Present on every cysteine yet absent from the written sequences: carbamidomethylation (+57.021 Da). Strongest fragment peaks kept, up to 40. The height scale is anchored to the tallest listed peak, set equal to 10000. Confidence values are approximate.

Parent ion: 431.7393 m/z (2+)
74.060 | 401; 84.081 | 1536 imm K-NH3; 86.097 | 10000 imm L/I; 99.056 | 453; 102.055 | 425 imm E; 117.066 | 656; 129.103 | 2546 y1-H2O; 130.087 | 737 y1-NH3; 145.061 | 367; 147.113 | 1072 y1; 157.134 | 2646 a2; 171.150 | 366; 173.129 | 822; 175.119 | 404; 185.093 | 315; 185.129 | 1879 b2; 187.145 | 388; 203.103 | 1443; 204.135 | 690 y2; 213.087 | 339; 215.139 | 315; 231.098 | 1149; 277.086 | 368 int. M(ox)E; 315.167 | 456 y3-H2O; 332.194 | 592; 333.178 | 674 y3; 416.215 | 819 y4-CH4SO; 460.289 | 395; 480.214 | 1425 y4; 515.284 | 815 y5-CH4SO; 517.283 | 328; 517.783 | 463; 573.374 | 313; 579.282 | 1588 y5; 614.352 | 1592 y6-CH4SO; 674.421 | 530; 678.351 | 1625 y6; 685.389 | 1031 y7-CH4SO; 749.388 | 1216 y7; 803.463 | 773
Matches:
1. LAVVM(ox)EGK | 99%
Mods: oxidation on M5
Formula: C37H67N9O12S
Calculated mass: 861.4630 Da
Error: +1.2 ppm
Cleavages seen: 7 of 7
Measured neutral mass: 861.464 Da

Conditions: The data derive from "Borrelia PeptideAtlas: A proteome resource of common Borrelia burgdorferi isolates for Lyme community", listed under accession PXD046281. The material is from Borreliella burgdorferi.